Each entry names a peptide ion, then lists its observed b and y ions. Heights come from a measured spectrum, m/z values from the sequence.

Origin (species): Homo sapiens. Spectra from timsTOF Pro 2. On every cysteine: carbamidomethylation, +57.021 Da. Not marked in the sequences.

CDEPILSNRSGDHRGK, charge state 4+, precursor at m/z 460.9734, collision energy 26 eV
* 276.065 -> 139 <b2>
* 405.107 -> 134 <b3>
* 456.742 -> 234 <y8^2>
* 497.294 -> 256 <y4>
* 502.160 -> 141 <b4>
* 557.279 -> 652 <y10^2>
* 613.821 -> 999 <y11^2>
* 615.244 -> 133 <b5>
* 670.363 -> 417 <y12^2>
* 718.889 -> 153 <y13^2>
* 756.375 -> 139 <y7>

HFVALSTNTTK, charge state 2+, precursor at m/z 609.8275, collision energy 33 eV
* 248.160 -> 117 <y2>
* 285.135 -> 353 <b2>
* 349.208 -> 127 <y3>
* 384.203 -> 456 <b3>
* 455.240 -> 214 <b4>
* 463.251 -> 183 <y4>
* 564.299 -> 216 <y5>
* 568.324 -> 188 <b5>
* 651.331 -> 287 <y6>
* 655.356 -> 31 <b6>
* 756.404 -> 123 <b7>
* 764.415 -> 256 <y7>
* 835.452 -> 411 <y8>
* 870.447 -> 106 <b8>
* 934.520 -> 999 <y9>
* 971.495 -> 131 <b9>
* 1072.542 -> 94 <b10>
* 1081.589 -> 446 <y10>

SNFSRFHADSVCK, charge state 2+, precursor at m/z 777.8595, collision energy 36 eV
* 436.183 -> 809 <b4>
* 493.244 -> 999 <y4>
* 608.271 -> 476 <y5>
* 679.308 -> 170 <y6>
* 739.352 -> 272 <b6>
* 876.411 -> 435 <b7>
* 947.448 -> 544 <b8>
* 1062.475 -> 523 <b9>
* 1119.536 -> 272 <y9>
* 1149.507 -> 496 <b10>
* 1248.576 -> 380 <b11>
* 1408.606 -> 564 <b12>

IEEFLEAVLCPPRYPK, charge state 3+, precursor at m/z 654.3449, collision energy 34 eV
* 243.134 -> 452 <b2>
* 372.177 -> 306 <b3>
* 379.221 -> 364 <y6^2>
* 407.229 -> 294 <y3>
* 459.237 -> 261 <y7^2>
* 515.779 -> 294 <y8^2>
* 519.245 -> 65 <b4>
* 563.330 -> 144 <y4>
* 565.313 -> 335 <y9^2>
* 600.832 -> 314 <y10^2>
* 632.329 -> 32 <b5>
* 660.383 -> 881 <y5>
* 665.353 -> 999 <y11^2>
* 721.895 -> 608 <y12^2>
* 757.436 -> 911 <y6>
* 795.429 -> 188 <y13^2>
* 832.409 -> 173 <b7>
* 859.435 -> 32 <b14^2>
* 859.950 -> 197 <y14^2>
* 917.466 -> 464 <y7>
* 924.472 -> 508 <y15^2>
* 931.477 -> 220 <b8>
* 1030.550 -> 623 <y8>
* 1129.619 -> 209 <y9>
* 1200.656 -> 288 <y10>
* 1329.698 -> 35 <y11>
* 1442.782 -> 223 <y12>

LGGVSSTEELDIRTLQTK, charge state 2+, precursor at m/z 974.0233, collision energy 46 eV
* 248.160 -> 822 <y2>
* 376.219 -> 999 <y3>
* 414.235 -> 645 <b5>
* 731.357 -> 513 <b8>
* 746.452 -> 840 <y6>
* 859.536 -> 504 <y7>
* 974.563 -> 354 <y8>
* 1088.511 -> 699 <b11>
* 1216.690 -> 300 <y10>
* 1620.844 -> 310 <y14>

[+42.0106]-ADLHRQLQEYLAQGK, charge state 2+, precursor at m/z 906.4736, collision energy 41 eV
* 403.230 -> 588 <y4>
* 516.314 -> 623 <y5>
* 635.326 -> 836 <b5>
* 679.377 -> 559 <y6>
* 936.479 -> 999 <y8>
* 1133.570 -> 404 <b9>
* 1296.633 -> 361 <b10>
* 1409.717 -> 468 <b11>
* 1608.813 -> 652 <b13>

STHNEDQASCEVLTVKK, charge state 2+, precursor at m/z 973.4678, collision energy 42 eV
* 374.276 -> 961 <y3>
* 440.189 -> 325 <b4>
* 569.231 -> 999 <b5>
* 684.258 -> 666 <b6>
* 812.317 -> 454 <b7>
* 970.386 -> 409 <b9>
* 976.550 -> 643 <y8>

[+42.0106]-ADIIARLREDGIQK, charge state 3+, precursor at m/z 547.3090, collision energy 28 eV
* 275.171 -> 17 <y2>
* 342.166 -> 105 <b3>
* 388.255 -> 37 <y3>
* 423.227 -> 92 <y7^2>
* 445.277 -> 125 <y4>
* 455.250 -> 68 <b4>
* 476.290 -> 90 <b8^2>
* 479.769 -> 67 <y8^2>
* 526.287 -> 57 <b5>
* 540.812 -> 47 <b9^2>
* 557.820 -> 53 <y9^2>
* 560.304 -> 35 <y5>
* 593.339 -> 143 <y10^2>
* 598.325 -> 319 <b10^2>
* 626.836 -> 485 <b11^2>
* 649.881 -> 153 <y11^2>
* 682.388 -> 45 <b6>
* 683.378 -> 999 <b12^2>
* 689.346 -> 39 <y6>
* 706.423 -> 182 <y12^2>
* 747.407 -> 905 <b13^2>
* 763.936 -> 180 <y13^2>
* 795.472 -> 54 <b7>
* 845.448 -> 22 <y7>
* 951.573 -> 64 <b8>
* 1195.643 -> 10 <b10>
* 1252.664 -> 32 <b11>
* 1365.749 -> 33 <b12>

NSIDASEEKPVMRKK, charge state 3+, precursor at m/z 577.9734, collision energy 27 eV
* 315.166 -> 533 <b3>
* 508.308 -> 384 <y8^2>
* 651.864 -> 831 <y11^2>
* 709.377 -> 999 <y12^2>
* 758.471 -> 399 <y6>
* 765.919 -> 643 <y13^2>
* 809.435 -> 495 <y14^2>
* 886.565 -> 259 <y7>

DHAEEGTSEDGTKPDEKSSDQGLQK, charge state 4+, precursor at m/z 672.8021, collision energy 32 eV
* 253.093 -> 335 <b2>
* 414.162 -> 56 <b8^2>
* 453.173 -> 608 <b4>
* 560.286 -> 508 <y10^2>
* 573.336 -> 452 <y5>
* 615.231 -> 999 <b12^2>
* 639.237 -> 391 <b6>
* 666.326 -> 524 <y12^2>
* 688.362 -> 631 <y6>
* 740.285 -> 608 <b7>
* 785.319 -> 731 <b15^2>
* 827.317 -> 251 <b8>
* 862.427 -> 569 <y8>
* 866.921 -> 619 <y16^2>
* 931.442 -> 340 <y17^2>
* 956.359 -> 463 <b9>
* 1071.386 -> 820 <b10>
* 1183.036 -> 424 <y22^2>
* 1357.550 -> 190 <b13>

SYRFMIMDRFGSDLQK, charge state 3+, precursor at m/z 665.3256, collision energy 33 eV
* 275.171 -> 575 <y2>
* 388.255 -> 346 <y3>
* 407.204 -> 583 <b3>
* 590.314 -> 558 <y5>
* 598.790 -> 191 <y10^2>
* 647.336 -> 454 <y6>
* 685.313 -> 150 <b5>
* 720.852 -> 512 <y12^2>
* 746.347 -> 616 <b12^2>
* 794.387 -> 346 <y13^2>
* 794.404 -> 512 <y7>
* 798.397 -> 246 <b6>
* 803.861 -> 429 <b13^2>
* 860.403 -> 999 <b14^2>
* 924.432 -> 470 <b15^2>
* 929.437 -> 337 <b7>
* 950.505 -> 333 <y8>
* 1044.464 -> 416 <b8>

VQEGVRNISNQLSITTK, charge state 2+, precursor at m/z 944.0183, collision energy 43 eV
* 349.208 -> 646 <y3>
* 462.292 -> 999 <y4>
* 549.324 -> 694 <y5>
* 896.495 -> 940 <b8>
* 983.527 -> 517 <b9>
* 1225.628 -> 529 <b11>